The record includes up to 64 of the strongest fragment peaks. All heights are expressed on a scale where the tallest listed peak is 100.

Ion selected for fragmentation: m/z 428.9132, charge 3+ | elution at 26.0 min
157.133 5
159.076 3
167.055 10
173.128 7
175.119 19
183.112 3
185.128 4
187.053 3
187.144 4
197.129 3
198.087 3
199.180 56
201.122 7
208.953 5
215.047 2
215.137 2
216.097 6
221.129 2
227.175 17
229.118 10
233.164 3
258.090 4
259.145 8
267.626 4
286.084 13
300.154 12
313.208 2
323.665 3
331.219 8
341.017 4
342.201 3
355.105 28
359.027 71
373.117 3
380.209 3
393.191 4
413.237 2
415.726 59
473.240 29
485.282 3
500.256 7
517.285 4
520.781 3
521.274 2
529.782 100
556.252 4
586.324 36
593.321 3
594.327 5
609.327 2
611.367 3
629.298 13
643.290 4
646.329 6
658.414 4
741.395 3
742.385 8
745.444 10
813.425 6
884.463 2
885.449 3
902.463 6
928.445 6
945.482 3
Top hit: LLLDAIEGERR
Confidence: near certain
Modifications: none
Calculated monoisotopic mass: 1283.7197 Da
Precursor mass error: -1.5 ppm
Share of listed intensity explained: 65%
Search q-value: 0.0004
Peak labels:
157.133 → AI-CO internal
175.119 → y1
185.128 → AI internal
199.180 → a2
201.122 → LD-CO internal
227.175 → b2
229.118 → LD internal
259.145 → y4++
300.154 → LDA internal
313.208 → y2-H2O
323.665 → y5++
331.219 → y2
342.201 → LLD internal
380.209 → y6++
413.237 → LLDA internal
415.726 → y7++
473.240 → y8++
500.256 → y4-NH3
517.285 → y4
520.781 → y9-H2O++
521.274 → y9-NH3++
529.782 → y9++
586.324 → y10++
629.298 → y5-NH3
646.329 → y5
741.395 → y6-H2O
742.385 → y6-NH3
813.425 → y7-NH3
928.445 → y8-NH3
945.482 → y8

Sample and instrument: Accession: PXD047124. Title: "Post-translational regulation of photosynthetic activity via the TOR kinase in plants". The biological material was derived from Nicotiana benthamiana. Recorded for this sample: material: leaf; treatment: AZD-8055 (TOR inhibitor); dose: 10 µM. Proteins were proteolysed with trypsin. Instrument used: Q Exactive. Fragmentation used: HCD.